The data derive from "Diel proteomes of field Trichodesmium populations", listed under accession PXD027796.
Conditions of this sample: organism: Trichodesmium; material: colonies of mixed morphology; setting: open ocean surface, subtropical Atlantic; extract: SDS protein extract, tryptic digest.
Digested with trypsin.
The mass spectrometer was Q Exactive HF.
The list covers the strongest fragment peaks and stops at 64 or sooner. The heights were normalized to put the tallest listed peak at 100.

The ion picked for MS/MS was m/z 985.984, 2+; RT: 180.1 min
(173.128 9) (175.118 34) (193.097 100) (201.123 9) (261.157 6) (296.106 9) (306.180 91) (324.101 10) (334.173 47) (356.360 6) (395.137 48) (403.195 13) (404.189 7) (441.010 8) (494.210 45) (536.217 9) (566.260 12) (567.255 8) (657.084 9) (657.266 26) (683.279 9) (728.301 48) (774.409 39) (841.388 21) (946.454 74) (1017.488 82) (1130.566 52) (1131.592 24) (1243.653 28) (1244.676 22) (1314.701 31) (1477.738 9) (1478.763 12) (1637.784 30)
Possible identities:
* (cam)-YIC(cam)YALLAGDASVLNDR | 70%
Precursor neutral mass: 1969.953 Da
Assigned peaks:
(173.128 9)[?] (175.118 34)[y1] (193.097 100)[a1] (201.123 9)[?] (261.157 6)[?] (296.106 9)[int C(cam)Y-CO] (306.180 91)[a2] (324.101 10)[int C(cam)Y] (334.173 47)[b2] (356.360 6)[?] (395.137 48)[int C(cam)YA] (403.195 13)[?] (404.189 7)[y3] (441.010 8)[?] (494.210 45)[b3] (536.217 9)[?] (566.260 12)[?] (567.255 8)[?] (657.084 9)[?] (657.266 26)[b4] (683.279 9)[?] (728.301 48)[b5] (774.409 39)[y7] (841.388 21)[b6] (946.454 74)[y9] (1017.488 82)[y10] (1130.566 52)[y11] (1131.592 24)[?] (1243.653 28)[y12] (1244.676 22)[?] (1314.701 31)[y13] (1477.738 9)[y14] (1478.763 12)[?] (1637.784 30)[y15]